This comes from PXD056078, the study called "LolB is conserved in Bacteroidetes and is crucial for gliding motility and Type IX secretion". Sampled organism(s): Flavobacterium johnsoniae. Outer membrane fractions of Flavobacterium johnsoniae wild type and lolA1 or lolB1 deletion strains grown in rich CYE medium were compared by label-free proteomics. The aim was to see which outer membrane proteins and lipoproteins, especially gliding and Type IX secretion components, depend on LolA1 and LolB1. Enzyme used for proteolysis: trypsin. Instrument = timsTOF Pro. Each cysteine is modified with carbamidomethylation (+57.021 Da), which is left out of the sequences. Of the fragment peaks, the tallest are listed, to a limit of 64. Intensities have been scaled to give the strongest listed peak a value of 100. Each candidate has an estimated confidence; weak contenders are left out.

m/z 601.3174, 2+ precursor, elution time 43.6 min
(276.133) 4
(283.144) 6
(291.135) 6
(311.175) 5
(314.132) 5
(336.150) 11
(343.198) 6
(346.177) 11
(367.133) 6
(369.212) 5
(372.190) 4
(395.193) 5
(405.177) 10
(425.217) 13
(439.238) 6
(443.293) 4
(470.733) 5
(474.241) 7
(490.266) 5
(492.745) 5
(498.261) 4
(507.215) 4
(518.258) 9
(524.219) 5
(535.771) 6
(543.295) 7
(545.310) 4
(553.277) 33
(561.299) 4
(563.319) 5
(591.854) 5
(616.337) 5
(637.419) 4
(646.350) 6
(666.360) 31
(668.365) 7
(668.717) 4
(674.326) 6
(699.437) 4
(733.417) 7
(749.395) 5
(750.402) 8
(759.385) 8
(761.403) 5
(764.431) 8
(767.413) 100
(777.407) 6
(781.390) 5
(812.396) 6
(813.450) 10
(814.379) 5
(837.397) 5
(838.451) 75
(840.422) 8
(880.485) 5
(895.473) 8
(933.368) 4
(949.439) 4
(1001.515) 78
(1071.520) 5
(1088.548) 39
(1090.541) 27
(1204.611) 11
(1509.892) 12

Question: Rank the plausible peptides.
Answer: ISYATLGAFMK [0.99]

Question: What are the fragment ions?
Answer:
mz,ion
276.133,int GAF
343.198,int ATLG
346.177,b3-H2O+
425.217,y3+
492.745,y9-NH3++
518.258,b5-H2O+
535.771,y10-H2O++
553.277,y5+
666.360,y6+
749.395,y7-H2O+
767.413,y7+
777.407,b8+
838.451,y8+
1001.515,y9+
1071.520,y10-NH3+
1088.548,y10+